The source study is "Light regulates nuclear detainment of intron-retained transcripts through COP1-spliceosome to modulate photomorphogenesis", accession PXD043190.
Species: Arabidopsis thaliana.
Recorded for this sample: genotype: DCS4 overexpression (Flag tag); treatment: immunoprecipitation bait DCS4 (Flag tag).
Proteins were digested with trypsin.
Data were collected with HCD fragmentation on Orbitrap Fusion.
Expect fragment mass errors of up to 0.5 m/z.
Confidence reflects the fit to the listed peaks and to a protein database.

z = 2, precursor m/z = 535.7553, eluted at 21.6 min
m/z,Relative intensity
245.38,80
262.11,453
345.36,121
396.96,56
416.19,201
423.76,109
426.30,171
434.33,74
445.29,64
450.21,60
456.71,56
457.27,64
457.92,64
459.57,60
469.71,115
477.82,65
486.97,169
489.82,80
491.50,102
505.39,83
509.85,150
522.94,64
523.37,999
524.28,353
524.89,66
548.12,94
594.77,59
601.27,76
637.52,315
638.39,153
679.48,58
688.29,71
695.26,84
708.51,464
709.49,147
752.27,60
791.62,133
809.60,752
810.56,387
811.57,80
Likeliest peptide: NM(ox)TANPPGPR (99%)
Mods: oxidation on M2
Chemical formula: C43H71N15O15S
Calculated monoisotopic mass: 1069.4975 Da
Error: -1.3 ppm
Matched intensity: 69%
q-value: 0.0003
Observed mass: 1069.496 Da
Stretches of unproven order: N1-M2, P7-R10
Peak assignments: {"262.11": "b2", "345.36": "b3-H2O", "416.19": "b4-H2O", "426.30": "y4", "434.33": "b4", "523.37": "y5", "524.28": "y5 iso1", "548.12": "b5", "637.52": "y6", "638.39": "y6 iso1", "708.51": "y7", "709.49": "y7 iso1", "809.60": "y8", "810.56": "y8 iso1"}